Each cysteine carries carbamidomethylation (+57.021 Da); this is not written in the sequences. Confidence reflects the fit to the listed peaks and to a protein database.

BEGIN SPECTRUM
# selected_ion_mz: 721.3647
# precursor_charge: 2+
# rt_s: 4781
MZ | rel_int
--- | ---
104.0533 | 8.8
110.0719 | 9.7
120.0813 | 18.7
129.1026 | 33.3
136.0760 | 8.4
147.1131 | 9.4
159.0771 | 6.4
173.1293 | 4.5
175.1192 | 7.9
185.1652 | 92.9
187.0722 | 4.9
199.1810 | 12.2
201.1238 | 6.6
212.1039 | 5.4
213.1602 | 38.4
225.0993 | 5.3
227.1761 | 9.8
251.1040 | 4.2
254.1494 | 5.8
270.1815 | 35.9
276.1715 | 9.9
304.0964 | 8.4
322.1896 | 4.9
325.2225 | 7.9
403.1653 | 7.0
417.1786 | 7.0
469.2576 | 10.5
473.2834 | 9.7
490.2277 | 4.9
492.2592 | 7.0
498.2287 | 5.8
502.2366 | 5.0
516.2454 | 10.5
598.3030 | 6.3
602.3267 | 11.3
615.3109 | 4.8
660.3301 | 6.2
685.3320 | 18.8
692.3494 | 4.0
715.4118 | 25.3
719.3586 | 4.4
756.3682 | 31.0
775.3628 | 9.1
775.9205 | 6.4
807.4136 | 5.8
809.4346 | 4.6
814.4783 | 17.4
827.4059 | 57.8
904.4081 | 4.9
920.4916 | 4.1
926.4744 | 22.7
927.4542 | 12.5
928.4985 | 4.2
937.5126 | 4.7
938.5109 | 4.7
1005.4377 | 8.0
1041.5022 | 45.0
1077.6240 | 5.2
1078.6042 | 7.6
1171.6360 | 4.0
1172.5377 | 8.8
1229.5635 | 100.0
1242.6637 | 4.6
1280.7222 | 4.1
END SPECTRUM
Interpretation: VIGMDVAASEFFR
Assignment confidence: 99%
Could also be: n/a
Elemental formula: C65H100N16O19S; Theoretical neutral mass: 1440.7071 Da; Share of listed intensity explained: 62%; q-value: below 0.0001; Protein match: Alpha-enolase (ENO1, P06733); Species: Homo sapiens
Labelled peaks:
y11+: 1229.5635
a2+: 185.1652
y7+: 827.4059
y9+: 1041.5022
b2+: 213.1602
b3+: 270.1815
y6+: 756.3682
y8+: 926.4744
y5+: 685.3320
imm. F: 120.0813
b5+: 516.2454
y3+: 469.2576
imm. M: 104.0533
y10+: 1172.5377
int. GMD: 304.0964
y1+: 175.1192
int. GMDV: 403.1653
int. IGMD: 417.1786
int. AS: 159.0771
y4+: 598.3030
y2+: 322.1896

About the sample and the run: This one is from Homo sapiens. Conditions of this sample: material: tracheal aspirate; clinical group: intubated premature infant with lung injury. Proteins were cut into peptides with trypsin. Instrument = Q Exactive; fragmentation = HCD.